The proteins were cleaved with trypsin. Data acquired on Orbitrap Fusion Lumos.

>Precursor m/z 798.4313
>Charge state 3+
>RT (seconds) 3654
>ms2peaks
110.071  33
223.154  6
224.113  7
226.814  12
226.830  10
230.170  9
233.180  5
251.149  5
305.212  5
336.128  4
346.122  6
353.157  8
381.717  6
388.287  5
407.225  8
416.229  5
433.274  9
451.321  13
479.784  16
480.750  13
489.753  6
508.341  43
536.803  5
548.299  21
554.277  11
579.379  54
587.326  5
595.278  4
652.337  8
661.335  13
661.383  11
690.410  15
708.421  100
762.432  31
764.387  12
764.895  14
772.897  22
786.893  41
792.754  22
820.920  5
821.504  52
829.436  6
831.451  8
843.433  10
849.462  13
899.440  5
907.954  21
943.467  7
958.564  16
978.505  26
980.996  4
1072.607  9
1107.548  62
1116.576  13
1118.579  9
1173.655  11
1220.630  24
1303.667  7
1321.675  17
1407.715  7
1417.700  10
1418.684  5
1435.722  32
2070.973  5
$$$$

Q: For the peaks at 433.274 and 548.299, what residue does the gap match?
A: The spacing comes out at 115.025. That corresponds to aspartate (D), residue mass 115.027.

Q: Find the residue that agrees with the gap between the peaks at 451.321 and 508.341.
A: The step is 57.020; glycine (G) has residue mass 57.021 and matches it.

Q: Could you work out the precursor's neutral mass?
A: By the relation M = (m/z − 1.00728) × 3, M is 2392.272 Da.

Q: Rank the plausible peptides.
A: (+304.21)-QDLTSEEITNHIEAGK(+304.21)
Match confidence: 99%

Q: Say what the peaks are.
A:
110.071 imm H
223.154 int. HI-CO
251.149 int. HI
305.212 tag ion
346.122 int. SEE
353.157 int. TNH
433.274 b1
451.321 y1
479.784 y6(2+)
508.341 y2
536.803 y7(2+)
548.299 b2
579.379 y3
587.326 y8(2+)
661.383 b3
690.410 y4-H2O
708.421 y4
762.432 b4
786.893 b11(2+)
792.754 precursor-NH3(3+)
821.504 y5
831.451 b5-H2O
843.433 b12(2+)
849.462 b5
899.440 b13-NH3(2+)
907.954 b13(2+)
943.467 b14(2+)
958.564 y6
978.505 b6
1072.607 y7
1107.548 b7
1173.655 y8
1220.630 b8
1303.667 b9-H2O
1321.675 b9
1417.700 b10-H2O
1418.684 b10-NH3
1435.722 b10

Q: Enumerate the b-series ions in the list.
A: b1, b2, b3, b4, b5, b6, b7, b8, b9, b10, b11, b12, b13 and b14.

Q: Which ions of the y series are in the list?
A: y1, y2, y3, y4, y5, y6, y7 and y8.